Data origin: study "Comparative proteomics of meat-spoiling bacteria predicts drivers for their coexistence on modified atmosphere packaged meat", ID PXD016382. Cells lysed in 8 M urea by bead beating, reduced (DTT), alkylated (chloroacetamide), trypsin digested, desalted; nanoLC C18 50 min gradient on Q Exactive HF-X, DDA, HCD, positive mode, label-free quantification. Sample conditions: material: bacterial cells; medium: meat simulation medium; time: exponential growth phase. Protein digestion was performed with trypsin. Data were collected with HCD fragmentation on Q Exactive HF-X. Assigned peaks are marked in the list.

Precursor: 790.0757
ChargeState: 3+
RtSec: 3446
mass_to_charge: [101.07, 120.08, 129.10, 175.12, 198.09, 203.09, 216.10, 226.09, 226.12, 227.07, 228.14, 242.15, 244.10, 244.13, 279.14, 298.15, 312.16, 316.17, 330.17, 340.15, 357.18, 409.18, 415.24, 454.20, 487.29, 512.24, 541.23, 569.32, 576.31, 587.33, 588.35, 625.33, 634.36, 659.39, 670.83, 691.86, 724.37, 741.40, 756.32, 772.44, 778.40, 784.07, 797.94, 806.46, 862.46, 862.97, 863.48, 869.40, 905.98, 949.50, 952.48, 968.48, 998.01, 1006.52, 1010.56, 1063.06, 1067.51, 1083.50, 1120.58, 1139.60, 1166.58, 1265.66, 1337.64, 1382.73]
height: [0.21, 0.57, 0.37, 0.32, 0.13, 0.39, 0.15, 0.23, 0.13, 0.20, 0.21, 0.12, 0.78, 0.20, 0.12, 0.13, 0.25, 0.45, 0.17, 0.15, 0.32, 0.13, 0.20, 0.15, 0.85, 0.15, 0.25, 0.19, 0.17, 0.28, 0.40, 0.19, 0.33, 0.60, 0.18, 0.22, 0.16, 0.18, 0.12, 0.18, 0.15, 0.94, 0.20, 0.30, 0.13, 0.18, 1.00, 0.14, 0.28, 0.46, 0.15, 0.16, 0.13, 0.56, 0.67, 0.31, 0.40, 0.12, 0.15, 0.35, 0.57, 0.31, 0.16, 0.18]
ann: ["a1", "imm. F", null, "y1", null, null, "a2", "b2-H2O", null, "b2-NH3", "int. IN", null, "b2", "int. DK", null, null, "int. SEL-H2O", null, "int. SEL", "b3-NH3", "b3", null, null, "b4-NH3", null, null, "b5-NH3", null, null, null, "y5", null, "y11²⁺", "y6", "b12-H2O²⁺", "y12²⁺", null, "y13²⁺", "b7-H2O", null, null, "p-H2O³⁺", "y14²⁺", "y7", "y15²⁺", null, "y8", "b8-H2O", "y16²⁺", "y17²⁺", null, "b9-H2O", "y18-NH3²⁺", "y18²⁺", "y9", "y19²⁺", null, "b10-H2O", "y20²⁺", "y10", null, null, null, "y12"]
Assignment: QDINSSELVDKEFGFASNLVR, probability 99%
Theoretical neutral mass: 2367.1707 Da
Explained intensity: 66%
Bonds covered: 17 of 20
Protein's organism: Brochothrix thermosphacta
Residues whose order the peaks leave open: S17-V20
Looks chimeric with: MAIVVDDIIDTGYR (2+), giving b2 203.09, b3 316.17, b4 415.24, y9 1067.51, y10 1166.58, y11 1265.66